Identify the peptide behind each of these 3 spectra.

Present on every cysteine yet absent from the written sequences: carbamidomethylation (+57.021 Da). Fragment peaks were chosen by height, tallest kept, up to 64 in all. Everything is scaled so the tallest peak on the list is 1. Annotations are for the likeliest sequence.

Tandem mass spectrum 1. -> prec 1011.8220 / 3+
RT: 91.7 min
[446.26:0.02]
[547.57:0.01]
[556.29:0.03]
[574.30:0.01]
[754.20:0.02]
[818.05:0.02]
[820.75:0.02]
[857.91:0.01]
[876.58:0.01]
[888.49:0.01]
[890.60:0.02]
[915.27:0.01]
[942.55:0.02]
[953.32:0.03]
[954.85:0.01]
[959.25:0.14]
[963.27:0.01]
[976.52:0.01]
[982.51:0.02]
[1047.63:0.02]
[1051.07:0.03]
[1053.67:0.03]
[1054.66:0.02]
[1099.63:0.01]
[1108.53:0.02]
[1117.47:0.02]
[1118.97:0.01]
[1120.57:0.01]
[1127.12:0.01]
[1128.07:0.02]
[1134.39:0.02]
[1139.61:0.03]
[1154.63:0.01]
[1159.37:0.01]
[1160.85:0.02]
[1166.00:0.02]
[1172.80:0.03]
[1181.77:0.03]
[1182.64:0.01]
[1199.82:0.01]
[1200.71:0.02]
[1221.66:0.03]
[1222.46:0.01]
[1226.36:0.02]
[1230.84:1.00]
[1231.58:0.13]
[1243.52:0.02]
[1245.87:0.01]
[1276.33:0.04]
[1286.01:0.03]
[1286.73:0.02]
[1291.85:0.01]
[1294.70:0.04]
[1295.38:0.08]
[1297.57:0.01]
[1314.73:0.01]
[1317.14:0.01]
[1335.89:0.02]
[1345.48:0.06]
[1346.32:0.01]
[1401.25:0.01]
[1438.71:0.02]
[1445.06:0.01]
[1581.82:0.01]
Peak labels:
ion	m/z
b5-H2O	556.29
y21(3+)	820.75
y16(2+) or y24(3+)	959.25
y18(2+)	1051.07
y9	1053.67
y9+i	1054.66
y19(2+)	1108.53
y21-H2O(2+)	1221.66
y21(2+)	1230.84
Ranked matches: {"GTWTQPFDLASTREENFYVDETTVVK": 0.99}
PTMs: none; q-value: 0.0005; Precursor neutral mass: 3032.444 Da

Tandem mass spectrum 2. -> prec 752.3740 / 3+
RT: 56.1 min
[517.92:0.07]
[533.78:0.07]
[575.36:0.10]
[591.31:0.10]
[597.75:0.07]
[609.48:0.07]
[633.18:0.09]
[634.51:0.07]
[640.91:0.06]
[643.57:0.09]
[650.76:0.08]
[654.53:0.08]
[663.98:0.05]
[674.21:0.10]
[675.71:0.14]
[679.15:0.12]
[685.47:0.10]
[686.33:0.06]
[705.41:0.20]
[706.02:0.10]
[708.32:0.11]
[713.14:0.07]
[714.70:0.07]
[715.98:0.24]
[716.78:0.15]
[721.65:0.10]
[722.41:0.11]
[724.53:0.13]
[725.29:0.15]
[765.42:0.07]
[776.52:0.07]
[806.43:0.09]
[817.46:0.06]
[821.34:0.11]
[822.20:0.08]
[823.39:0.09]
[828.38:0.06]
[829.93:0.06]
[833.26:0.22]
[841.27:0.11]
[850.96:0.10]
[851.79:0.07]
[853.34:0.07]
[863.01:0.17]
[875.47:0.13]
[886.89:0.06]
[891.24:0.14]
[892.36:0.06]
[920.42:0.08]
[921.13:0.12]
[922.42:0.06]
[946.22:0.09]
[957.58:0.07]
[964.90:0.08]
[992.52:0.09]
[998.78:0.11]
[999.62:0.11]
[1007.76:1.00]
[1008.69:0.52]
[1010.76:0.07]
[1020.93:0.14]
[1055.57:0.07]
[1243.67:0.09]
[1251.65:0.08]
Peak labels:
ion	m/z
b5	591.31
b10(2+)	633.18
y13(2+)	833.26
b14(2+)	863.01
y7	875.47
b7	891.24
b7+i	892.36
b15(2+)	920.42
y16(2+)	1007.76
Ranked matches: {"LKSFDYHQFVDETNDKIR": 0.90}
PTMs: none; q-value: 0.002; Precursor neutral mass: 2254.100 Da

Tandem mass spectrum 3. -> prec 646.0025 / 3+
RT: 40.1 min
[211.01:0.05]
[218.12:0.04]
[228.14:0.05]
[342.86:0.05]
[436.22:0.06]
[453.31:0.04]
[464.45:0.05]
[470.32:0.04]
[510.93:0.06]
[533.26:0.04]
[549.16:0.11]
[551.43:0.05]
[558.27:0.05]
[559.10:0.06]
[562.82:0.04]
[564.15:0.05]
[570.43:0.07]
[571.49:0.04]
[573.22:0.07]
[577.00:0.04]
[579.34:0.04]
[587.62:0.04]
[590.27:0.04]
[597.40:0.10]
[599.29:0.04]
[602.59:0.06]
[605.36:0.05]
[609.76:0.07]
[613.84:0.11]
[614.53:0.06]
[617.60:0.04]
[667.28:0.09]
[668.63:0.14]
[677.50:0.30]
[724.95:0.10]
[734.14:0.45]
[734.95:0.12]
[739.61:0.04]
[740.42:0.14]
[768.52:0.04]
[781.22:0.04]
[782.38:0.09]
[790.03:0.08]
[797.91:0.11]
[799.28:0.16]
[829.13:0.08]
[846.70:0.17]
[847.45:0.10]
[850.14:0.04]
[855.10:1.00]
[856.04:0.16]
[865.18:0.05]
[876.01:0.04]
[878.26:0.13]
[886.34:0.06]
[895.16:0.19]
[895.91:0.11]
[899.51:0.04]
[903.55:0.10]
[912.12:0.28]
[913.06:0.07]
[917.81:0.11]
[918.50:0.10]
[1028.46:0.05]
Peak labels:
ion	m/z
b2	228.14
b4	470.32
b15(3+)	597.40
b6-NH3	667.28
y11(2+)	677.50
y12-H2O(2+)	724.95
y12(2+)	734.14
y13(2+)	797.91
y14(2+)	855.10
y15(2+)	912.12
Ranked matches: {"INNQLTLDSNTKYFHK": 0.90}
PTMs: none; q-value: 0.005; Precursor neutral mass: 1934.986 Da

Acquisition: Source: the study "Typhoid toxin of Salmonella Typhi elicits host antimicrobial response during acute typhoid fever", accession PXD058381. Sampled organism(s): Homo sapiens. Plasma immunodepleted of 14 abundant proteins (MARS-14), acetone precipitated, S-Trap trypsin digestion; nanoLC (125 min gradient, C18) on Orbitrap Elite, label-free quantification with MaxQuant. The proteins had been digested by trypsin. Spectra from LTQ Orbitrap Elite, fragmentation method CID. Fragment m/z values are accurate only to about 0.5.